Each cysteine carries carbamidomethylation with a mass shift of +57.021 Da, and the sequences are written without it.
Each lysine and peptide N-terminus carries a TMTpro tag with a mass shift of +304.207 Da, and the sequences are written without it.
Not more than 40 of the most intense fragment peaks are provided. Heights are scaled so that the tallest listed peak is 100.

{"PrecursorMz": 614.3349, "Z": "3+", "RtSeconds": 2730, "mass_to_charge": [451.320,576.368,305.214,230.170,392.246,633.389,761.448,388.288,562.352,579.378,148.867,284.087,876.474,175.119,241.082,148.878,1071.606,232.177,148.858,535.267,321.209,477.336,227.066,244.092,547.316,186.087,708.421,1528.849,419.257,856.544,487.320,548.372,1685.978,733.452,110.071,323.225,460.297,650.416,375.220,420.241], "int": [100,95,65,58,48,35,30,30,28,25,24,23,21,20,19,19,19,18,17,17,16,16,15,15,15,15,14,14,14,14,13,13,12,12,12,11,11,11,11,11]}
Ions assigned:
451.320 y1 +K
579.378 y2 +Q
708.421 y3 +E
392.246 b1 +S
576.368 b3 +LA
633.389 b4 +G
761.448 b5 +Q
876.474 b6 +D
562.352 y2-NH3
487.320 b2-H2O
477.336 a2
548.372 a3
733.452 a5
186.087 internal-GQ
244.092 internal-QD
305.214 cleaved tag
First choice: SLAGQDQEEQK
Reliability: 0.99
Source protein: Nestin (Nes, Q6P5H2) | Position in protein: 1032-1042 | Taxon: Mus musculus | Measured neutral mass: 1839.983 Da | Order not fixed by the main ion series: L2-A3, Q7-E8

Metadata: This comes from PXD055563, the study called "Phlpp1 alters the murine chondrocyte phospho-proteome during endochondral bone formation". The sample analysed here came from Mus musculus. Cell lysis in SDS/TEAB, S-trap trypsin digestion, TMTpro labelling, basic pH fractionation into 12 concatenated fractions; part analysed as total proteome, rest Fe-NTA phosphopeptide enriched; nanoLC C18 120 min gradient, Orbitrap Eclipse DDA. Sample conditions: material: chondrocytes; extract: total protein (unenriched); fraction: 08. The sample was digested using trypsin.